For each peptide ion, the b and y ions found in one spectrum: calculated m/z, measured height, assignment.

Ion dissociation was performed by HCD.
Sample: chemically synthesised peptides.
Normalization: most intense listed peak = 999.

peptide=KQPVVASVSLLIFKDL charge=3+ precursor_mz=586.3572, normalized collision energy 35
132.102[397] "y_1" / 247.129[301] "y_2" / 257.161[111] "b_2" /
276.679[32] "b_5 2+" / 312.197[95] "b_6 2+" / 318.192[32] "y_5 2+" /
355.713[174] "b_7 2+" / 374.734[32] "y_6 2+" / 375.224[872] "y_3" /
405.248[32] "b_8 2+" / 448.764[206] "b_9 2+" / 453.282[254] "b_4" /
522.292[999] "y_4" / 552.350[317] "b_5" / 561.848[32] "b_11 2+" /
623.388[412] "b_6" / 635.376[730] "y_5" / 710.420[555] "b_7" /
748.460[587] "y_6" / 809.488[206] "b_8" / 813.485[79] "b_15 2+" /
861.544[111] "y_7" / 896.520[365] "b_9" / 948.576[174] "y_8" /
1009.604[286] "b_10" / 1122.688[127] "b_11" / 1235.772[32] "b_12"

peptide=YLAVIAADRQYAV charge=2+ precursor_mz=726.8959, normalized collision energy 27
118.086[40] "y_1" / 189.123[140] "y_2" / 277.155[689] "b_2" /
348.192[999] "b_3" / 352.187[40] "y_3" / 447.260[490] "b_4" /
487.277[20] "b_9 2+" / 503.769[20] "y_9 2+" / 551.306[100] "b_10 2+" /
560.344[120] "b_5" / 631.381[60] "b_6" / 632.838[70] "b_11 2+" /
636.346[90] "y_5" / 668.356[30] "b_12 2+" / 702.419[20] "b_7" /
751.373[170] "y_6" / 822.410[420] "y_7" / 893.448[979] "y_8" /
973.547[60] "b_9" / 1006.532[959] "y_9" / 1101.605[190] "b_10" /
1105.600[290] "y_10" / 1176.637[470] "y_11" / 1264.668[120] "b_11" /
1289.721[20] "y_12" / 1335.706[20] "b_12"

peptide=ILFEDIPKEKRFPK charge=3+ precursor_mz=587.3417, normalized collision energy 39
147.113[460] "y_1" / 227.175[260] "b_2" / 244.166[230] "y_2" /
391.234[60] "y_3" / 466.787[90] "y_7 2+" / 515.314[789] "y_8 2+" /
547.335[150] "y_4" / 571.856[180] "y_9 2+" / 629.369[90] "y_10 2+" /
675.430[270] "y_5" / 685.396[40] "b_11 2+" / 693.891[100] "y_11 2+" /
767.425[220] "y_12 2+" / 804.473[260] "y_6" / 823.967[40] "y_13 2+" /
932.568[120] "y_7" / 1029.620[999] "y_8" / 1142.704[50] "y_9" /
1257.731[60] "y_10"

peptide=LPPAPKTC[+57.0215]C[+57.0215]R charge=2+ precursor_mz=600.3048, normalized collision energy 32
175.119[30] "y_1" / 211.144[150] "b_2" / 308.197[30] "b_3" /
379.234[60] "b_4" / 411.191[90] "y_6 2+" / 446.710[30] "y_7 2+" /
495.236[150] "y_8 2+" / 513.249[20] "b_9 2+" / 543.763[999] "y_9 2+" /
596.228[20] "y_4" / 724.323[10] "y_5" / 821.376[220] "y_6" /
892.413[70] "y_7" / 989.466[599] "y_8" / 1086.518[20] "y_9"

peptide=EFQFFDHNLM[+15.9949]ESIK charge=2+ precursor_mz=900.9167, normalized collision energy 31
147.113[782] "y_1" / 260.197[265] "y_2" / 277.118[217] "b_2" /
347.229[626] "y_3" / 405.177[999] "b_3" / 476.271[253] "y_4" /
552.245[301] "b_4" / 623.307[229] "y_5" / 625.298[180] "y_10 2+" /
698.832[457] "y_11 2+" / 727.806[156] "b_11 2+" / 736.391[156] "y_6" /
762.861[169] "y_12 2+" / 771.322[180] "b_12 2+" / 836.395[241] "y_13 2+" /
850.434[349] "y_7" / 987.493[674] "y_8" / 1065.443[205] "b_8" /
1102.520[373] "y_9" / 1178.526[229] "b_9" / 1249.588[590] "y_10" /
1325.562[229] "b_10" / 1396.657[385] "y_11"

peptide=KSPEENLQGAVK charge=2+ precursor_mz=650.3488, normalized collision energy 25
147.113[100] "y_1" / 216.134[220] "b_2" / 246.181[70] "y_2" /
317.218[10] "y_3" / 374.240[60] "y_4" / 442.230[20] "b_4" /
492.243[30] "b_9 2+" / 502.298[40] "y_5" / 527.762[40] "b_10 2+" /
542.785[999] "y_10 2+" / 571.272[20] "b_5" / 577.296[40] "b_11 2+" /
586.301[410] "y_11 2+" / 615.382[20] "y_6" / 729.425[60] "y_7" /
858.468[70] "y_8" / 926.458[20] "b_8" / 983.479[10] "b_9" /
987.511[40] "y_9" / 1054.516[70] "b_10" / 1084.563[400] "y_10" /
1153.585[100] "b_11" / 1171.595[200] "y_11"

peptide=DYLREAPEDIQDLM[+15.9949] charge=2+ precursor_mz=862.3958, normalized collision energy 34
166.053[999] "y_1" / 279.098[60] "b_2" / 279.137[420] "y_2" /
392.182[20] "b_3" / 394.164[100] "y_3" / 522.223[80] "y_4" /
545.246[80] "b_9 2+" / 548.283[100] "b_4" / 601.788[20] "b_10 2+" /
635.307[20] "y_5" / 677.325[170] "b_5" / 723.331[30] "b_12 2+" /
748.362[589] "b_6" / 845.415[20] "b_7" / 974.458[220] "b_8" /
976.429[50] "y_8" / 1089.485[989] "b_9" / 1202.569[200] "b_10" /
1330.627[130] "b_11" / 1445.654[150] "b_12"